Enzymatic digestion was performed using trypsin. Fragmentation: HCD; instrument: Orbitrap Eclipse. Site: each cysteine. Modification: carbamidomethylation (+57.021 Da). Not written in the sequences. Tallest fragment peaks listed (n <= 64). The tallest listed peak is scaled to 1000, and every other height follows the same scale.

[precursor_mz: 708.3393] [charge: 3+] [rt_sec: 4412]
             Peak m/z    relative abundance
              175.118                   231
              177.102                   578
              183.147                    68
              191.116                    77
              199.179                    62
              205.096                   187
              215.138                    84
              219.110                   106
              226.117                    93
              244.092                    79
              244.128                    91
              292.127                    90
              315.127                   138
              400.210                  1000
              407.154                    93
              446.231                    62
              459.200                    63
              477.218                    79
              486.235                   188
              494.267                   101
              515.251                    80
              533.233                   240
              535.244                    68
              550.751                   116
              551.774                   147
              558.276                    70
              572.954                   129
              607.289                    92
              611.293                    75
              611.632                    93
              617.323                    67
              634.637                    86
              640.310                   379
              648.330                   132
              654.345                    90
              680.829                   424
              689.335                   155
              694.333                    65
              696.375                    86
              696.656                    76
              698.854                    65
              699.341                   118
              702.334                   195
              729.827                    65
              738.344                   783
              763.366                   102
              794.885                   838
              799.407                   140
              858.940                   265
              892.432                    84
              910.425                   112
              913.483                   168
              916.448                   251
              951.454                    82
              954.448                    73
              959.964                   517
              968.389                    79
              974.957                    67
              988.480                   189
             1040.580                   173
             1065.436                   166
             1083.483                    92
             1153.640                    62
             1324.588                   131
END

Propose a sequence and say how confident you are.
GFSDKLDFLEGDQRPNER
Certainty: secure, 99%

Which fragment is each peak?
175.118 y1, 177.102 a2, 205.096 b2, 244.092 int DQ, 244.128 int DK, 292.127 b3, 400.210 y6²⁺, 407.154 b4, 486.235 y8²⁺, 515.251 y4, 535.244 b5, 550.751 y9²⁺, 607.289 y10²⁺, 640.310 y16³⁺, 648.330 b6, 680.829 y11²⁺, 689.335 y17³⁺, 702.334 p-H2O³⁺, 729.827 y12-NH3²⁺, 738.344 y12²⁺, 763.366 b7, 794.885 y13²⁺, 799.407 y6, 858.940 y14²⁺, 892.432 b8-H2O, 910.425 b8, 916.448 y15²⁺, 951.454 y16-NH3²⁺, 954.448 y8-NH3, 959.964 y16²⁺, 974.957 b17²⁺, 1083.483 y9-NH3, 1324.588 b12